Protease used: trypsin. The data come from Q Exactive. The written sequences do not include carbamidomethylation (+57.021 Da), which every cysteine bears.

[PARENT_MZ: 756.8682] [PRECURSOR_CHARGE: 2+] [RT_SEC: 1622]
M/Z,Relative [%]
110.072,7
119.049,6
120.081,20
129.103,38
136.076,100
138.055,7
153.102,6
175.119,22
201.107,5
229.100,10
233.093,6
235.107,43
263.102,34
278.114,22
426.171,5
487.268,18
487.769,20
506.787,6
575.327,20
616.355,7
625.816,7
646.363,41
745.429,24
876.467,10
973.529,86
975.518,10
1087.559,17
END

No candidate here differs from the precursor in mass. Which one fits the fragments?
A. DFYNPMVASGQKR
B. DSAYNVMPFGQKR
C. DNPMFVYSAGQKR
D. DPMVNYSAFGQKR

Option A. b and y ions matched in the spectrum: 11 for A, 1 for B, 2 for C and 1 for D.

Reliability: 99%
Annotation:
m/z 175.119: y(1)
m/z 575.327: y(5)
m/z 646.363: y(6)
m/z 745.429: y(7)
m/z 876.467: y(8)
m/z 973.529: y(9)
m/z 487.268: y(9)++
m/z 1087.559: y(10)
m/z 625.816: y(11)++
m/z 263.102: b(2)
m/z 426.171: b(3)
m/z 235.107: a(2)
m/z 201.107: int. PM-CO
m/z 229.100: int. PM
m/z 278.114: int. YN
m/z 120.081: imm(F)
m/z 136.076: imm(Y)
m/z 487.769: y(9)++ M+1